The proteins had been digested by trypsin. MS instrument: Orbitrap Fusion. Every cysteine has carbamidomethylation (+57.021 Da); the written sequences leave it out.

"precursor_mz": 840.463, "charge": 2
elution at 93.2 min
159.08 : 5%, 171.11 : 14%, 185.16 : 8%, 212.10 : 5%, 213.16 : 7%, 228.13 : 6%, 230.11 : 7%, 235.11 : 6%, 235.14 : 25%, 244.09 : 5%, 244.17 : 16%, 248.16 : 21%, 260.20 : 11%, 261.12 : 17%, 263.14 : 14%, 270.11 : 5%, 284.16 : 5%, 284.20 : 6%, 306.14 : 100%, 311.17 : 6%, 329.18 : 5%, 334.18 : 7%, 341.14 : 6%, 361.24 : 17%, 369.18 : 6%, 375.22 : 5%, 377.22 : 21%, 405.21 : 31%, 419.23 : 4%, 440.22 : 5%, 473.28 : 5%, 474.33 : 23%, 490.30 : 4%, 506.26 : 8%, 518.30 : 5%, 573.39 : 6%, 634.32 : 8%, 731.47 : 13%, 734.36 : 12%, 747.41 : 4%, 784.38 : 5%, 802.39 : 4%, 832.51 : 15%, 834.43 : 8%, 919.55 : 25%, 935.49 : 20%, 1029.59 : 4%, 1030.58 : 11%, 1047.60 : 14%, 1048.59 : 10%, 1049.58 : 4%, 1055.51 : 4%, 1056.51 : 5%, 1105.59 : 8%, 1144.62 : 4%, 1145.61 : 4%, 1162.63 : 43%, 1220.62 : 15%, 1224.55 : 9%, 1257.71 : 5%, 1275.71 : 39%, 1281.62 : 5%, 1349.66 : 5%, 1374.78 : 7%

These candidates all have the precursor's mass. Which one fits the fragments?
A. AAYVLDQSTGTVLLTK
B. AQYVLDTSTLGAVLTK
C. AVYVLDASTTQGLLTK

AAYVLDQSTGTVLLTK, labeled A.

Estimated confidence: high, 99%
Fragment annotation:
159.08	int. TG
185.16	int. VL-CO
213.16	int. VL
235.11	int. AY
235.14	int. YV-CO
244.09	int. DQ
248.16	y2+
263.14	int. YV
306.14	b3+
334.18	int. AYV
361.24	y3+
377.22	a4+
405.21	b4+
474.33	y4+
490.30	a5+
518.30	b5+
573.39	y5+
731.47	y7+
832.51	y8+
919.55	y9+
1029.59	y10-H2O+
1030.58	y10-NH3+
1047.60	y10+
1144.62	y11-H2O+
1145.61	y11-NH3+
1162.63	y11+
1257.71	y12-H2O+
1275.71	y12+
1374.78	y13+